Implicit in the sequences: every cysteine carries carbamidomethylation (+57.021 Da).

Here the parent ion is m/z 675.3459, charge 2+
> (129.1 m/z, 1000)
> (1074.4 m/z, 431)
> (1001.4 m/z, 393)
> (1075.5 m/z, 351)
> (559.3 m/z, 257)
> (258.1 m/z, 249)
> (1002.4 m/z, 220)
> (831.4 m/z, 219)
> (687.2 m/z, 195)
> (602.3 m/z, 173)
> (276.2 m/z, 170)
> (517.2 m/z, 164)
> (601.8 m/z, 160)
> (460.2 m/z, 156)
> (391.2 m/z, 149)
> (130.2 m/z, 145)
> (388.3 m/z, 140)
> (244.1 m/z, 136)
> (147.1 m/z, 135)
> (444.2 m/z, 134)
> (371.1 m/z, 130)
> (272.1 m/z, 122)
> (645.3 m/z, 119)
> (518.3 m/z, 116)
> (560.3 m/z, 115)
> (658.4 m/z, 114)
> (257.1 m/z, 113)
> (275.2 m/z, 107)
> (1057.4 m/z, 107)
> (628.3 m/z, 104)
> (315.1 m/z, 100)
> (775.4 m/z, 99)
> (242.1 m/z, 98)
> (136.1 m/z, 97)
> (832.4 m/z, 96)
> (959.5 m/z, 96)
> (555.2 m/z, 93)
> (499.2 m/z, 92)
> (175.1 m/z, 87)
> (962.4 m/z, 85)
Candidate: FKDQWQELQK
Assignment confidence: 0.99
Could also be: none close
Calculated mass: 1348.6776 Da; Precursor error: -0.2 ppm; Explained intensity: 56%; Bond coverage: 9 of 9; Protein's organism: Trichodesmium erythraeum; Order taken from the database: none
Labelled peaks: y1-H2O at 129.1, y1 at 147.1, y2-H2O at 257.1, b2-H2O or y2-NH3 at 258.1, y2 at 275.2, b2 at 276.2, y3-NH3 at 371.1, y3 at 388.3, b3 at 391.2, y4-H2O at 499.2, y4 at 517.2, y9^2+ at 601.8, y5 at 645.3, b5-H2O at 687.2, y6 at 831.4, y6 iso1 at 832.4, y7 at 959.5, b7 at 962.4, b8-H2O or y8-NH3 at 1057.4, y8 at 1074.4

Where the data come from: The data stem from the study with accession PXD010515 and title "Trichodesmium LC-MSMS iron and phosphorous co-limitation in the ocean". Species: Trichodesmium erythraeum IMS101. Protease for the digest: trypsin. Analysis was carried out on Orbitrap Fusion. MS2 resolution: low (0.5 m/z tolerance).